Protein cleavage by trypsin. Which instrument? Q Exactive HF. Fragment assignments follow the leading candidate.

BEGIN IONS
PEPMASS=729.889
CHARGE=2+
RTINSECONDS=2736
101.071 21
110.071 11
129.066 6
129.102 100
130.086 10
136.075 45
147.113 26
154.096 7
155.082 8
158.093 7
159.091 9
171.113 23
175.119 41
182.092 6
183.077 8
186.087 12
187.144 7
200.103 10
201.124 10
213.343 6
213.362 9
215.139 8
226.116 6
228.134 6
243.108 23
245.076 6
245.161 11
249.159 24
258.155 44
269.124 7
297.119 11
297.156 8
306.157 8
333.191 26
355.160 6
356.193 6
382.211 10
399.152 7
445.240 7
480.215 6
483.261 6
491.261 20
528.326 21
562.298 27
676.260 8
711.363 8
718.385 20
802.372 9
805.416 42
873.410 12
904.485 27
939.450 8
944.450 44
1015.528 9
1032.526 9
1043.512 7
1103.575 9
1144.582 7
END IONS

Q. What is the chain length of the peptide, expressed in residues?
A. 15 amino acid residues.

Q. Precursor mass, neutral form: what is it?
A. Take the m/z, subtract 1.00728, multiply what remains by 2, and you get 1457.763 Da.

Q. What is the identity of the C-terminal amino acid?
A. Lysine, written K.

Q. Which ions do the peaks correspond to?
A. y1 +K (147.113); y2 +W (333.191); y4 +GT (491.261); y5 +A (562.298); y7 +GV (718.385); y8 +S (805.416); y9 +V (904.485); y11 +AQ (1103.575); b2 +LG (171.113); b3 +G (228.134); b4 +Q (356.193); y1-H2O (129.102); y1-NH3 (130.086); y10-NH3 (1015.528); int. GGQ (243.108); imm(Q) (101.071); imm(W) (159.091)

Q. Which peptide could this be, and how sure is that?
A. LGGQAQVSGVAGTWK
ID confidence: 0.99

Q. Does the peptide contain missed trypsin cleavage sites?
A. None present.

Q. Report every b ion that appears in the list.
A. b2, b3 and b4.